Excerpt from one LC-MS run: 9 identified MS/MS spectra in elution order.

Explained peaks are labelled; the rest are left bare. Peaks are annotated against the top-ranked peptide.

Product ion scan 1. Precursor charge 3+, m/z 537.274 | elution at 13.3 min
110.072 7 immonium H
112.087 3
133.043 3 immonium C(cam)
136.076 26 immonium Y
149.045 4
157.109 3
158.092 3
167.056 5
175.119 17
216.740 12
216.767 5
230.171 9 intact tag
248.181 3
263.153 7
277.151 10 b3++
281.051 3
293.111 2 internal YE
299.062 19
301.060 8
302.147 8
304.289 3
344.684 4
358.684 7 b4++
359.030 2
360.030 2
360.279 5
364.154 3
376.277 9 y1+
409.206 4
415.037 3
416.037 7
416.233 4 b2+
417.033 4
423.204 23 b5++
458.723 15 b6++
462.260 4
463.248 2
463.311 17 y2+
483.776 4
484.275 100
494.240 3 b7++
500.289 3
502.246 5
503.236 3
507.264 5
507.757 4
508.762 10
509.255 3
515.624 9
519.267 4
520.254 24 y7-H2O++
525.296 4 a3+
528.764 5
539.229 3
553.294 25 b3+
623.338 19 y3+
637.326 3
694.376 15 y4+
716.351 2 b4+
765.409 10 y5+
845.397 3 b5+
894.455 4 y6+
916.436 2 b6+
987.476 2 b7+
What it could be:
  [TMT6plex]-EGHYEAAC[Carbamidomethyl]SK[TMT6plex] (firm)
Elemental formula: C63[13C]8H110N16[15N]2O22S

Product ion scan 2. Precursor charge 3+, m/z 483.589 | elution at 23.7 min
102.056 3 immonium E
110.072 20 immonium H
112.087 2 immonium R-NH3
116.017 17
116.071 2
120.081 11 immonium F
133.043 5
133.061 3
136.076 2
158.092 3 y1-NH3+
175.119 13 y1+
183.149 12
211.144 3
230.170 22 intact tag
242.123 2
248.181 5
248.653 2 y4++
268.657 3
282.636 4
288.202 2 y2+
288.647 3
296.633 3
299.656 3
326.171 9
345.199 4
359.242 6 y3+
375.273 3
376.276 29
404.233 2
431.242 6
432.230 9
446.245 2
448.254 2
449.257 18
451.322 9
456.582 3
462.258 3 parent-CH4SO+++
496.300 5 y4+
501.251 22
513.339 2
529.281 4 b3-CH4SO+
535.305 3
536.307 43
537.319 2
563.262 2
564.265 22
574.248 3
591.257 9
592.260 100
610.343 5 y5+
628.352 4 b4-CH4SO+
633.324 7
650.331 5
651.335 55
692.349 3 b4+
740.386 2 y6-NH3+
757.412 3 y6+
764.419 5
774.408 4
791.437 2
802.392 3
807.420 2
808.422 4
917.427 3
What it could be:
  [TMT6plex]-M[Oxidation]ESVFNHAIR (good)
Elemental formula: C60[13C]4H102N17[15N]O18S

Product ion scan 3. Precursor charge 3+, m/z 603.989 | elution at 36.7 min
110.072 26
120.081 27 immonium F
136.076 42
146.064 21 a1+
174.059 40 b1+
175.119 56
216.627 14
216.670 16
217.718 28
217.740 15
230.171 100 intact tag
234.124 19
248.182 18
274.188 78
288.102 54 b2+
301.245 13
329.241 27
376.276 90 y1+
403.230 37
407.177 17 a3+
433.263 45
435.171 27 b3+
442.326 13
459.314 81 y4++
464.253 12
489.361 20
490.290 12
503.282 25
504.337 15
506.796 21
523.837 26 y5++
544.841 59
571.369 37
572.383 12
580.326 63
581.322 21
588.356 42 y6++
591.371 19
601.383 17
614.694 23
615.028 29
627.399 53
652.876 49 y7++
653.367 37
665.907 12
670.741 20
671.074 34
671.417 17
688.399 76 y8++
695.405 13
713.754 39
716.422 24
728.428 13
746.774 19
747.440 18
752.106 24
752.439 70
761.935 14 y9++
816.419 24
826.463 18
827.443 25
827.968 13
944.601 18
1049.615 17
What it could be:
  [Acetyl]-MNFAEEEPSK[TMT6plex]K[TMT6plex] (firm)
Elemental formula: C74[13C]8H130N16[15N]2O25S

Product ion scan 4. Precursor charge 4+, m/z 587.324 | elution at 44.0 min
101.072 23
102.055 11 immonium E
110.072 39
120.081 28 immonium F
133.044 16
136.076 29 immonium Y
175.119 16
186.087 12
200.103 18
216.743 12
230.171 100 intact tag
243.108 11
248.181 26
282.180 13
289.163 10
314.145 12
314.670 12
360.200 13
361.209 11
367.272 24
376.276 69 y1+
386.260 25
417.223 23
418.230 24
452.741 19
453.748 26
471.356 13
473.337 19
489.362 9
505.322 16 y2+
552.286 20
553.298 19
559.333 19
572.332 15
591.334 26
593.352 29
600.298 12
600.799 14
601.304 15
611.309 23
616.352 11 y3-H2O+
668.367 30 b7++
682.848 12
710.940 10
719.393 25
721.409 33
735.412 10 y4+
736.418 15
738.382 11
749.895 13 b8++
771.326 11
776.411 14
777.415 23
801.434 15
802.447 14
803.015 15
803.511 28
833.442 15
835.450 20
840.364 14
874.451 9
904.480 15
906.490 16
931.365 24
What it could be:
  [TMT6plex]-EEFK[TMT6plex]EVDYLTEEK[TMT6plex] (good)
Elemental formula: C98[13C]12H171N18[15N]3O34

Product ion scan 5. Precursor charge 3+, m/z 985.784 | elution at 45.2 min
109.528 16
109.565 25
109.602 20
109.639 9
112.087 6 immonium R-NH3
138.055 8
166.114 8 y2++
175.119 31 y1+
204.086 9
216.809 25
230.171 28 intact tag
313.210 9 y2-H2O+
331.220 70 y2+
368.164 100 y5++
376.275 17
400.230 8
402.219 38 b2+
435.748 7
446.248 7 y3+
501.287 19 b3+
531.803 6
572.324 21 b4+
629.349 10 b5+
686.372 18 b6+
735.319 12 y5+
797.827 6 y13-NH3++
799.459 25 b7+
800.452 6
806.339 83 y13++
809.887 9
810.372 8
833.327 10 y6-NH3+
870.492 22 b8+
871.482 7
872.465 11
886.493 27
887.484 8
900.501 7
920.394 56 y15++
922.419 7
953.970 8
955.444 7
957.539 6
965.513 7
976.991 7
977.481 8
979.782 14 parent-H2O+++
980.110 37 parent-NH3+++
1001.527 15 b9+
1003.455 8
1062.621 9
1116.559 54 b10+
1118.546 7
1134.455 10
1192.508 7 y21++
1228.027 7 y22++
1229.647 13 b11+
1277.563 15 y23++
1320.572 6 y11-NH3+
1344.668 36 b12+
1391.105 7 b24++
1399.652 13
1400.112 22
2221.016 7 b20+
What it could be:
  [TMT6plex]-GDVAGGLAMDIDNC[Carbamidomethyl]SVMAVDC[Carbamidomethyl]EDRR (firm)
Elemental formula: C114[13C]4H196N35[15N]O44S4; Protein's organism: Rattus norvegicus

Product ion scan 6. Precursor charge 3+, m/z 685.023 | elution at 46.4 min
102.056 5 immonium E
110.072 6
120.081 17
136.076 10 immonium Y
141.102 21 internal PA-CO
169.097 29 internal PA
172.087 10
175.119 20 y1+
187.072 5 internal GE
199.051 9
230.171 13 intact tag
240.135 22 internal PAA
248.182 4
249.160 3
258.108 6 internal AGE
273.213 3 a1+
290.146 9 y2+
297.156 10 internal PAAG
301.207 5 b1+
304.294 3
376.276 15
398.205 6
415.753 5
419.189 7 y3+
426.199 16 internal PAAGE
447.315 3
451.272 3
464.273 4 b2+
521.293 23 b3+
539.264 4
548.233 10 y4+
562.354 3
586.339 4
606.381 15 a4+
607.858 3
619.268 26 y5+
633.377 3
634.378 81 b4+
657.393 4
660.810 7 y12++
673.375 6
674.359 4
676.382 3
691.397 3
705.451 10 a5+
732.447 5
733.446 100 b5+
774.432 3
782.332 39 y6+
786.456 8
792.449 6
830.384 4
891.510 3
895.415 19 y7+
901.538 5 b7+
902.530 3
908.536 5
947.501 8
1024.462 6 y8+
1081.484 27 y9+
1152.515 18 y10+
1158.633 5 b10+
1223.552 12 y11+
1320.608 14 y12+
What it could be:
  [TMT6plex]-AYGLVPAAGELYAEEDR (firm)
Elemental formula: C89[13C]4H142N21[15N]O30; Protein's organism: Rattus norvegicus

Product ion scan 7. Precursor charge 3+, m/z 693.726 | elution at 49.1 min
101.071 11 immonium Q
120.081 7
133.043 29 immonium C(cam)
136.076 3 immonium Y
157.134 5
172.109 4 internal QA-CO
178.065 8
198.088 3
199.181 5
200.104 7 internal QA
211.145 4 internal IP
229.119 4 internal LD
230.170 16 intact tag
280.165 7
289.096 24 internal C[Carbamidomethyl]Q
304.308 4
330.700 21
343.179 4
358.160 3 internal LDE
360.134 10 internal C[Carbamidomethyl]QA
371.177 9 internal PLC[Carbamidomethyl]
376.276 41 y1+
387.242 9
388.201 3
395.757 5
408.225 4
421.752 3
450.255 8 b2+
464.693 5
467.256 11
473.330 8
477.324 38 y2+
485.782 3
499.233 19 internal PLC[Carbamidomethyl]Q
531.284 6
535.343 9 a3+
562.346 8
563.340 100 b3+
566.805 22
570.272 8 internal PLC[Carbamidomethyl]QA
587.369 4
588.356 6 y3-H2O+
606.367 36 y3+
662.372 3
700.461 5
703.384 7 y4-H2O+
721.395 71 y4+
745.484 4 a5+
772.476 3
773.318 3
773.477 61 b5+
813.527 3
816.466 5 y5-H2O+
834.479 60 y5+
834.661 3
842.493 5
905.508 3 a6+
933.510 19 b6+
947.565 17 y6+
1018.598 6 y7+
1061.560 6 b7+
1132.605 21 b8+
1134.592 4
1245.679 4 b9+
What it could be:
  [TMT6plex]-YGIPLC[Carbamidomethyl]QAILDETK[TMT6plex] (firm)
Elemental formula: C88[13C]8H157N19[15N]2O27S; Protein's organism: Rattus norvegicus

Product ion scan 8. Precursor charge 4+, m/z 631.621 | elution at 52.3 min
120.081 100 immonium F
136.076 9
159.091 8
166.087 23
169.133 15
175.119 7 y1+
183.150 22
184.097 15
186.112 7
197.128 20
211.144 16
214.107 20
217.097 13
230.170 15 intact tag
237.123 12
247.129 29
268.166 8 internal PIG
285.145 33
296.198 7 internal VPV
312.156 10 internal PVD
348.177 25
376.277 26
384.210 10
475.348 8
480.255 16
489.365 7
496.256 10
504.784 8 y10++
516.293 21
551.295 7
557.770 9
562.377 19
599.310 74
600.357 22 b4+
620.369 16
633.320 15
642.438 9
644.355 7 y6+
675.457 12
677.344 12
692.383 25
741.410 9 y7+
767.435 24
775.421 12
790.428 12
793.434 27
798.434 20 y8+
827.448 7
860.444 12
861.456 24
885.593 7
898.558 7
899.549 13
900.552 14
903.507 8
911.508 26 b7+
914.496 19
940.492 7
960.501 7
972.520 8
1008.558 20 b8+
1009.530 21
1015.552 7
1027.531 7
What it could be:
  [TMT6plex]-VSPSPVDPIVPVVPIGPPPAGFR (good)
Elemental formula: C117[13C]4H192N27[15N]O30; Protein's organism: Rattus norvegicus

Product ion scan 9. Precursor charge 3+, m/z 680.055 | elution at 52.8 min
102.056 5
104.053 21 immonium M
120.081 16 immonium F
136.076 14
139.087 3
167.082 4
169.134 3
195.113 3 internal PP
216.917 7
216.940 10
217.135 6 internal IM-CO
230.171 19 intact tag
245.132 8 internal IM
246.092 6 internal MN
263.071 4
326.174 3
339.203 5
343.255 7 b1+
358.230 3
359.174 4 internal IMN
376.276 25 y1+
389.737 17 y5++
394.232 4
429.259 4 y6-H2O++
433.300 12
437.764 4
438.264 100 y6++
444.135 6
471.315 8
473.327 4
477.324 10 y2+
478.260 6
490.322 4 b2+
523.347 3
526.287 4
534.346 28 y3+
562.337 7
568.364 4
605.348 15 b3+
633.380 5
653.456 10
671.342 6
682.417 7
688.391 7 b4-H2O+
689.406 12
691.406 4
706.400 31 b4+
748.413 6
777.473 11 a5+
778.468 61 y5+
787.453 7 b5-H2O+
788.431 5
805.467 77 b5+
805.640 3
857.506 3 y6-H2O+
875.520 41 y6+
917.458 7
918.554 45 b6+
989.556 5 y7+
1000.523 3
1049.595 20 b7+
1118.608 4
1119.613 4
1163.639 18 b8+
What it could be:
  [TMT6plex]-LFDTVIMNPPFGTK[TMT6plex] (firm)
Elemental formula: C90[13C]8H154N18[15N]2O24S; Protein's organism: Rattus norvegicus

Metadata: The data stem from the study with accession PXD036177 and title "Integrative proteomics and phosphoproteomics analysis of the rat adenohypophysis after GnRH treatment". The biological source of the sample is Rattus norvegicus. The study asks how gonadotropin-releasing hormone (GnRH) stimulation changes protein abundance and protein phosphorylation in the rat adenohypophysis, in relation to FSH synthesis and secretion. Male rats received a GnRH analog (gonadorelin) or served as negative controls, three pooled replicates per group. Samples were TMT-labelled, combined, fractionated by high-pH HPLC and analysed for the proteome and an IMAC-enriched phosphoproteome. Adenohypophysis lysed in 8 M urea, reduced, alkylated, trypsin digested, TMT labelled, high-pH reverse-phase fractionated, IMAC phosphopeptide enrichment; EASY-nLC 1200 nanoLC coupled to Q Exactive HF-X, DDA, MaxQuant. The sample: material: adenohypophysis; multiplexed conditions: negative control and GnRH (gonadorelin) treated. Protease used: trypsin. Fragmentation: HCD.